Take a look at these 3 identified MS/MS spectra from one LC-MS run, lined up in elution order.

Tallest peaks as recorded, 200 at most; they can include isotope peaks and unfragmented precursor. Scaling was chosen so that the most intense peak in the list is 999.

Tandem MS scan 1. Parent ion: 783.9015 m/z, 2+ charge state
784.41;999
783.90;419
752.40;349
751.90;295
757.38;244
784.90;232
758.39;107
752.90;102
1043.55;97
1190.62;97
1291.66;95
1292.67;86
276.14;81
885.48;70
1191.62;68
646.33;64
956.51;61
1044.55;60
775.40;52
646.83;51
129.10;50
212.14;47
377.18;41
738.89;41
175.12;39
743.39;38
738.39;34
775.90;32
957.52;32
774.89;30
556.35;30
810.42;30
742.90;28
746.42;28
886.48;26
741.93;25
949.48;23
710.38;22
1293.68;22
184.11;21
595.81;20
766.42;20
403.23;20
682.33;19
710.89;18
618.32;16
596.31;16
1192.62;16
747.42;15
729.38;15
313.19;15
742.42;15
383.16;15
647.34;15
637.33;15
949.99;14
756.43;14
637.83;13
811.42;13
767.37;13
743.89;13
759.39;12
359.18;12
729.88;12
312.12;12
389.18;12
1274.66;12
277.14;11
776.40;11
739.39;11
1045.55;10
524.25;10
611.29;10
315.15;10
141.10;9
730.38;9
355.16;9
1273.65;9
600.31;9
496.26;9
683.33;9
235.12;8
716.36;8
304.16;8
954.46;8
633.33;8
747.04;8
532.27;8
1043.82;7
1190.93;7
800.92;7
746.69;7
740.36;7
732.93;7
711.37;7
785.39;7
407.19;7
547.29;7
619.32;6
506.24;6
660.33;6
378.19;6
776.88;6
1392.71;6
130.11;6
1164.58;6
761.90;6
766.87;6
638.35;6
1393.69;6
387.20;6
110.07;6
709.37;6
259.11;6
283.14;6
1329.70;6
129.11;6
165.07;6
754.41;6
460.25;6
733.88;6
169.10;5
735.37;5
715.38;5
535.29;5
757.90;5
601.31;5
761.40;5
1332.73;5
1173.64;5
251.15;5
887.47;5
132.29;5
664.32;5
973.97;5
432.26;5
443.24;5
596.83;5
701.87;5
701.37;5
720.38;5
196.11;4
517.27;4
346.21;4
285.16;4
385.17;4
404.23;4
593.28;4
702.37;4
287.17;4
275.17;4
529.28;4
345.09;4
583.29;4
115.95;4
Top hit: M[Oxidation]KTFSAKPQEVER
ID confidence: 0.99
Calculated monoisotopic mass: 1565.7872 Da | Share of listed intensity explained: 59% | Organism: Akkermansia muciniphila
Identified fragments:
m/z 783.90: prec++
m/z 752.40: prec-CH4SO++ isotope
m/z 751.90: prec-CH4SO++
m/z 757.38: y6
m/z 758.39: y6 isotope
m/z 752.90: prec-CH4SO++ 2nd isotope
m/z 1043.55: y9
m/z 1190.62: y10
m/z 1291.66: y11
m/z 1292.67: y11 isotope
m/z 276.14: b2
m/z 885.48: y7
m/z 1191.62: y10 isotope
m/z 646.33: y11++
m/z 956.51: y8
m/z 1044.55: y9 isotope
m/z 646.83: y11++ isotope
m/z 212.14: b2-CH4SO
m/z 377.18: b3
m/z 175.12: y1
m/z 957.52: y8 isotope
m/z 774.89: prec-H2O++
m/z 810.42: b7
m/z 746.42: b7-CH4SO
m/z 886.48: y7 isotope
m/z 710.38: y12++
m/z 1293.68: y11 2nd isotope
m/z 595.81: y10++
m/z 403.23: y3
m/z 682.33: b6
m/z 710.89: y12++ isotope
m/z 618.32: b6-CH4SO
m/z 596.31: y10++ isotope
m/z 1192.62: y10 2nd isotope
m/z 747.42: b7-CH4SO isotope
m/z 313.19: b3-CH4SO
m/z 647.34: y11++ 2nd isotope
m/z 637.33: y11-H2O++
m/z 637.83: y11-H2O++ isotope
m/z 811.42: b7 isotope
m/z 759.39: y6 2nd isotope
m/z 359.18: b3-H2O
m/z 1274.66: y11-H2O isotope
m/z 277.14: b2 isotope
m/z 1045.55: y9 2nd isotope
m/z 524.25: b4
m/z 611.29: b5
m/z 355.16: int. PQE
m/z 1273.65: y11-H2O
m/z 496.26: a4
m/z 683.33: b6 isotope
m/z 304.16: y2
m/z 532.27: y4
m/z 740.36: y6-NH3
m/z 407.19: int. TFSA
m/z 506.24: b4-H2O
m/z 660.33: y5
m/z 378.19: b3 isotope
m/z 1164.58: b10
m/z 259.11: b2-NH3
m/z 129.11: immonium R
m/z 460.25: b4-CH4SO
m/z 664.32: b6-H2O
m/z 443.24: y7++
m/z 701.87: y12-NH3++
m/z 593.28: b5-H2O
m/z 287.17: int. SAK
m/z 583.29: a5

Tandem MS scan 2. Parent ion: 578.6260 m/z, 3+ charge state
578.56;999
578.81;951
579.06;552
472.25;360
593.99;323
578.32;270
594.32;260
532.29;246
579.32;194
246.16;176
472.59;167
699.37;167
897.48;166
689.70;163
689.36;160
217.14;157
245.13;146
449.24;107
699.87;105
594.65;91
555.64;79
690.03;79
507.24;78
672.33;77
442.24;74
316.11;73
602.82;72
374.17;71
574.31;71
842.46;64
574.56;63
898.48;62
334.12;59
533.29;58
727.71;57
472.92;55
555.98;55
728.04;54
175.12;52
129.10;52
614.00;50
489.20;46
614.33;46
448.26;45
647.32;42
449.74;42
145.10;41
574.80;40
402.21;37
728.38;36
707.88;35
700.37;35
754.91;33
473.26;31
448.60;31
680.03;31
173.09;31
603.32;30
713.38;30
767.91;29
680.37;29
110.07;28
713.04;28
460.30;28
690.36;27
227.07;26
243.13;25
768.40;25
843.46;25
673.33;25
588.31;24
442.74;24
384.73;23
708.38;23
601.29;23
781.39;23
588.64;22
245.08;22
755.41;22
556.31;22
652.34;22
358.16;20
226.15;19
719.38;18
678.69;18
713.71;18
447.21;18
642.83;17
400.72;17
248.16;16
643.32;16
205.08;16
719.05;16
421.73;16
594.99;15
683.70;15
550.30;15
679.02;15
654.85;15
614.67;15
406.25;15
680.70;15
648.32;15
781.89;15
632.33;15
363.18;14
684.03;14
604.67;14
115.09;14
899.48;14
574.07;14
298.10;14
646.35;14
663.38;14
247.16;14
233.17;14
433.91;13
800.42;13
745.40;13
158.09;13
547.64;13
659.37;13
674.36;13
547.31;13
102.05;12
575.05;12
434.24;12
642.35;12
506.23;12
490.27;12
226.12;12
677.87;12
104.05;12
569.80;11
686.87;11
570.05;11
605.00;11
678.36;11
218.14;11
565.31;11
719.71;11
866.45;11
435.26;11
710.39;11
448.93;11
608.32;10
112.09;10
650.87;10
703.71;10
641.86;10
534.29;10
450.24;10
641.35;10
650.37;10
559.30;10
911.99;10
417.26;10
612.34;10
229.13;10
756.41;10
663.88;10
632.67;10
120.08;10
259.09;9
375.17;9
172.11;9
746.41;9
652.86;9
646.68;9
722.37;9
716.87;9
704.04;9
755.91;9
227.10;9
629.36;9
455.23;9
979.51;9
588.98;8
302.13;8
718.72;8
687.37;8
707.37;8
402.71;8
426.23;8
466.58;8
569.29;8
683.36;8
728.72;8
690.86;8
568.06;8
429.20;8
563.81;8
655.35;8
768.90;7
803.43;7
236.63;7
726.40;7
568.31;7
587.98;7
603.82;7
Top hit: TAEEVPQHPPVKMDR
ID confidence: 0.90
Calculated monoisotopic mass: 1732.8567 Da | Share of listed intensity explained: 5% | Organism: Akkermansia muciniphila
Identified fragments:
m/z 602.82: y10++
m/z 842.46: y7
m/z 175.12: y1
m/z 145.10: a2
m/z 173.09: b2
m/z 603.32: y10++ isotope
m/z 110.07: immonium H
m/z 843.46: y7 isotope
m/z 781.39: y13++
m/z 421.73: y7++
m/z 781.89: y13++ isotope
m/z 745.40: y6
m/z 158.09: y1-NH3
m/z 102.05: immonium E
m/z 104.05: immonium M
m/z 112.09: immonium R-NH3
m/z 746.41: y6 isotope
m/z 716.87: y12++
m/z 979.51: y8
m/z 302.13: b3
m/z 603.82: y10++ 2nd isotope

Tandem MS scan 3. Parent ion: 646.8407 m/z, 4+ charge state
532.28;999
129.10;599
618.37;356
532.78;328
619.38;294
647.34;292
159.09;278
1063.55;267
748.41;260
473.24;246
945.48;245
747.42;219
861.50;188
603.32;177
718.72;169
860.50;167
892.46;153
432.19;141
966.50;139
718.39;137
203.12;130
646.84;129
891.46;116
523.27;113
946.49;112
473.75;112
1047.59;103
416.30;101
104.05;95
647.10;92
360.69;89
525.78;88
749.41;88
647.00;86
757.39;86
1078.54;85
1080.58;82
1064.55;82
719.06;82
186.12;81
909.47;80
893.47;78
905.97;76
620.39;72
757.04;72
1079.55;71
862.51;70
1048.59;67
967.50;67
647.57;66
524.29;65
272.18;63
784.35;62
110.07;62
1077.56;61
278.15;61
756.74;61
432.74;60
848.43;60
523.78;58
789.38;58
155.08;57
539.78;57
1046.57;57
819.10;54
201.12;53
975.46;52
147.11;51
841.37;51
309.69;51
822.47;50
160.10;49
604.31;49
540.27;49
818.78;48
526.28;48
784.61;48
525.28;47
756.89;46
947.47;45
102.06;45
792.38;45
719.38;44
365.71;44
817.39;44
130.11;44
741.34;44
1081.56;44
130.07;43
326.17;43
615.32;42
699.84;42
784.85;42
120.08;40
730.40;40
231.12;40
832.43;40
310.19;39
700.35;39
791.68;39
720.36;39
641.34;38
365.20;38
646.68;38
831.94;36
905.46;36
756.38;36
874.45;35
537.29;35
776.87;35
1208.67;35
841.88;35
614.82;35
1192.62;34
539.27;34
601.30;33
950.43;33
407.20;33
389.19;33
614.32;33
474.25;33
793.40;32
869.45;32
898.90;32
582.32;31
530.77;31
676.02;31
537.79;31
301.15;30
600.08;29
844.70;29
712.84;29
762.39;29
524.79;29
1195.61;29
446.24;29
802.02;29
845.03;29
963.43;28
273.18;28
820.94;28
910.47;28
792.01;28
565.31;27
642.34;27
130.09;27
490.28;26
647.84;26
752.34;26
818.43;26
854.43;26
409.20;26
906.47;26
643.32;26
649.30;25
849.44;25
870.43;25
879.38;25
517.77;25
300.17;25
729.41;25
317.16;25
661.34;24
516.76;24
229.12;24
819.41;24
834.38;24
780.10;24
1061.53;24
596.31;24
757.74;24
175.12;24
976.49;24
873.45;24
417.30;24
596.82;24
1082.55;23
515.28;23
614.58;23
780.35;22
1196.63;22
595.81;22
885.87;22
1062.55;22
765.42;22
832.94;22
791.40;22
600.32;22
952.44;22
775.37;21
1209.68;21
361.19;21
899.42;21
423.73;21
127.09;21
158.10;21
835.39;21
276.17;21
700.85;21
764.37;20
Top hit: MGKDPITCRPADLIKPGMEDLRK
ID confidence: 0.90
Calculated monoisotopic mass: 2583.3335 Da | Share of listed intensity explained: 21% | Organism: Akkermansia muciniphila
Identified fragments:
m/z 129.10: y1-H2O
m/z 473.24: y8++
m/z 945.48: y8
m/z 718.72: y19+++ isotope
m/z 432.19: b4
m/z 718.39: y19+++
m/z 646.84: prec++++
m/z 946.49: y8 isotope
m/z 473.75: y8++ isotope
m/z 416.30: y3
m/z 104.05: immonium M
m/z 719.06: y19+++ 2nd isotope
m/z 756.74: y20+++
m/z 848.43: y7
m/z 147.11: y1
m/z 102.06: immonium E
m/z 130.11: y1-H2O isotope
m/z 699.84: b13++
m/z 700.35: b13++ isotope
m/z 756.38: b14++
m/z 537.29: y9++
m/z 474.25: y8++ 2nd isotope
m/z 537.79: y9++ isotope
m/z 642.34: b6
m/z 130.09: y1-NH3
m/z 818.43: y22+++
m/z 849.44: y7 isotope
m/z 317.16: b3
m/z 417.30: y3 isotope
m/z 791.40: y6
m/z 700.85: b13++ 2nd isotope
Further peaks fit a co-eluting peptide: KFKDGDTVWIEPFRAK [z=3] - b2 276.17, y5 618.37, y6 747.42, b7 792.38, y7 860.50, b8 891.46, y8 1046.57

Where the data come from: The sample material stems from Akkermansia muciniphila ATCC BAA-835. Conditions of this sample: strain: MucT (ATCC BAA-835); material: cells; medium: basal medium; treatment: vehicle control; time: 21 h. Peptides were generated by digestion with trypsin. The mass spectrometer used was Orbitrap Exploris 480, with HCD as the fragmentation method.